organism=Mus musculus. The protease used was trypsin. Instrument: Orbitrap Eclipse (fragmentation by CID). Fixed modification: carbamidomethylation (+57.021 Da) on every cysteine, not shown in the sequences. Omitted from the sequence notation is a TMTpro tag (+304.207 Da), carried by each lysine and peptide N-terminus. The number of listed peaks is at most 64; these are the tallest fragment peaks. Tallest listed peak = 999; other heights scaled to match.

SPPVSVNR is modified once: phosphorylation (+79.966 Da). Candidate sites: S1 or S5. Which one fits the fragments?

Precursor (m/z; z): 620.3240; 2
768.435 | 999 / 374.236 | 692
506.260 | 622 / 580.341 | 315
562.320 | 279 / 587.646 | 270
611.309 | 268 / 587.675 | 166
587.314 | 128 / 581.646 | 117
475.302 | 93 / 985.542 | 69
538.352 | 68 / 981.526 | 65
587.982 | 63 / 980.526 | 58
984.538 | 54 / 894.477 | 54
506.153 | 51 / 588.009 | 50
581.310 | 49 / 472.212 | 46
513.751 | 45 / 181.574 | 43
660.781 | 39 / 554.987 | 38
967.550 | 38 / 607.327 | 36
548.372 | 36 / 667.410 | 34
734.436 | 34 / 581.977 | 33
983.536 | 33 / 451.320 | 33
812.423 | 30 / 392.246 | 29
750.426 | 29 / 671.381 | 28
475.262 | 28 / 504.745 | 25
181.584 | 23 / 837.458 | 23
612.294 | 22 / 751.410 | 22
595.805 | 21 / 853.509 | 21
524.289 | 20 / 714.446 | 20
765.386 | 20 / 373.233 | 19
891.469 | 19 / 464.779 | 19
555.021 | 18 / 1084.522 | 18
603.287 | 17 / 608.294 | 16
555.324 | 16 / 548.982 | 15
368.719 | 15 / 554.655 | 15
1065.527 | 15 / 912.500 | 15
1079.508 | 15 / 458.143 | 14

With the modification at S1, the peptide reads S[+79.9663]PPVSVNR. The ion evidence from b_1 at 472.212, y_6 at 671.381 and y_7 at 768.435 matches a modified S1 and not a modification on S5.

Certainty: confident, 99%
Marked peaks: b_1 at 472.21 | y_4 at 475.26 | b_4-H3PO4 at 667.41 | y_6 at 671.38 | y_7-H2O at 750.43 | y_7-NH3 at 751.41 | b_4 at 765.39 | y_7 at 768.44 | b_6-H3PO4 at 853.51 | b_7-H3PO4 at 967.55 | b_7 at 1065.53